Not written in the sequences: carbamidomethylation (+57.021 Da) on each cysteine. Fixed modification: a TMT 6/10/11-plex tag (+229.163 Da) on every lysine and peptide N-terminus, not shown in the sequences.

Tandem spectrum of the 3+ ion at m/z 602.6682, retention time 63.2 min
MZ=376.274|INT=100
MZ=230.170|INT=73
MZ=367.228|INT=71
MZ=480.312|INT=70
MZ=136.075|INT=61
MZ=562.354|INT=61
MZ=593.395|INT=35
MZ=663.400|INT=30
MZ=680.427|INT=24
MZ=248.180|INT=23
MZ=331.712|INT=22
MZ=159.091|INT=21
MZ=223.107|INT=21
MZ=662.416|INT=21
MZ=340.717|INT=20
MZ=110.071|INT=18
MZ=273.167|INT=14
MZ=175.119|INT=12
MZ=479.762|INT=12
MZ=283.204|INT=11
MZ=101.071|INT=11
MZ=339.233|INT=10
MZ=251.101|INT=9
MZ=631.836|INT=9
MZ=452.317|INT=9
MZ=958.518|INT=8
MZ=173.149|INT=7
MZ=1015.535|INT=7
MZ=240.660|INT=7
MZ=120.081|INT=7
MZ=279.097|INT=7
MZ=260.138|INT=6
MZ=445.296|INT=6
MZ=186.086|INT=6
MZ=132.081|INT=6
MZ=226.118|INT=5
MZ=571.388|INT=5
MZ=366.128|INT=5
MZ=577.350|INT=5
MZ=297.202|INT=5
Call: HLLSYDGQTWK (almost certain)
Elemental formula: C78[13C]8H130N18[15N]2O22
Calculated monoisotopic mass: 1804.9878 Da
Precursor error: -2.8 ppm
Matched intensity: 88%
Bond coverage: 9 of 10
Species: Mus musculus
Precursor neutral mass: 1804.983 Da
Residues the ladder does not order: Y5-D6
Assigned peaks: y(1) 376.27 | cleaved tag 230.17 | b(1) 367.23 | b(2) 480.31 | imm Y 136.08 | y(2) 562.35 | b(3) 593.40 | y(3) 663.40 | b(4) 680.43 | b(4)-H2O²⁺ 331.71 | imm W 159.09 | int. SY-CO 223.11 | b(4)-H2O 662.42 | b(4)²⁺ 340.72 | imm H 110.07 | y(2)-NH3²⁺ 273.17 | b(6)²⁺ 479.76 | imm Q 101.07 | a(1) 339.23 | int. SY 251.10 | a(2) 452.32 | b(6) 958.52 | b(7) 1015.54 | b(2)²⁺ 240.66 | int. YD 279.10 | int. GQ 186.09 | int. SYD 366.13 | b(3)²⁺ 297.20

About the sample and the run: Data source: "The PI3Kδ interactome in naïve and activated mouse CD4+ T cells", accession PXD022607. The sample material stems from Mus musculus. Enzyme used for proteolysis: trypsin. Instrument used: Q Exactive Plus. Fragmentation used: HCD.